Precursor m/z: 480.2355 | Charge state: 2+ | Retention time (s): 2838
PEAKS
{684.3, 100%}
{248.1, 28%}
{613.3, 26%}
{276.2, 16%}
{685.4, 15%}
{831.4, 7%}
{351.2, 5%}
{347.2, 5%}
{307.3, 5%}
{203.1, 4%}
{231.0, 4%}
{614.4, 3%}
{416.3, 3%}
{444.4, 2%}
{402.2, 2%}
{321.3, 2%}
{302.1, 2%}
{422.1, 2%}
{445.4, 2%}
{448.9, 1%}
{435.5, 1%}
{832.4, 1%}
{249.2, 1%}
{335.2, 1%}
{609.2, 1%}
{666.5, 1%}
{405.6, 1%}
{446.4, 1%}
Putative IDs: {"(+57.02)-AFAFDGFK": "80%", "none of these": "20%"}
Peak assignments:
351.2,y3+
613.3,y5+
307.3,y5++
684.3,y6+
831.4,y7+
416.3,y7++
276.2,b2+
347.2,b3+
609.2,b5+
248.1,a2+
614.4,y5+ M+1
685.4,y6+ M+1
832.4,y7+ M+1

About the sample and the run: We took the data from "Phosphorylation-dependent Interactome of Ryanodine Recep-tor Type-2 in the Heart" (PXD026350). Sample organism: Mus musculus. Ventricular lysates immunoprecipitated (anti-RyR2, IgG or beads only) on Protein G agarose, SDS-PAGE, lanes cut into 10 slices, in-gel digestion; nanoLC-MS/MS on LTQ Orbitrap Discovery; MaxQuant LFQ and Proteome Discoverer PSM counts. Conditions of this sample: material: heart ventricle lysate; treatment: anti-RyR2 antibody. Cleaved with trypsin. Instrument: LTQ Orbitrap Discovery, CID. Fragment masses are of low resolution, good to about 0.5 m/z.